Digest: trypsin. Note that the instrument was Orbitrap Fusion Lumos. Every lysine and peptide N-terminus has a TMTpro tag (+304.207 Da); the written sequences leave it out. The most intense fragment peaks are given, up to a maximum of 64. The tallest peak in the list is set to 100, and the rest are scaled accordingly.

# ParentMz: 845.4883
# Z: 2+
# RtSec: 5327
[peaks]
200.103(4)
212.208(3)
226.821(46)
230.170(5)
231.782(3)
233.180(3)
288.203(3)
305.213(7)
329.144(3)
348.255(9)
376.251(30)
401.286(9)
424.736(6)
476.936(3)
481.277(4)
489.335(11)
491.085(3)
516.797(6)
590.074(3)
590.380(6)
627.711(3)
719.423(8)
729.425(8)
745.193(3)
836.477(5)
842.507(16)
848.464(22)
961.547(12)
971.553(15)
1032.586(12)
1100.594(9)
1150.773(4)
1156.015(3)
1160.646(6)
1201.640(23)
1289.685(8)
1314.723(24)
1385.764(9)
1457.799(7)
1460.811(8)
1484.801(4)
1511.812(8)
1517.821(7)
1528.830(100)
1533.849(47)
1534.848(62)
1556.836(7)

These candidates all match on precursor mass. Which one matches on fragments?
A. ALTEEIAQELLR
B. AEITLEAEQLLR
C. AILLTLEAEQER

Option A.

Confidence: high, 99%
Peak labels:
b(1): 376.251
y(11): 1314.723
y(10): 1201.640
b(5): 848.464
y(7): 842.507
y(8): 971.553
b(7): 1032.586
b(6): 961.547
b(2): 489.335
y(3): 401.286
y(9): 1100.594
a(1): 348.255
y(6): 729.425
b(4): 719.423
b(9): 1289.685
intact tag: 305.213
b(3): 590.380
b(8): 1160.646
precursor-18^2+: 836.477
int(AQ): 200.103
y(2): 288.203
int(AQE): 329.144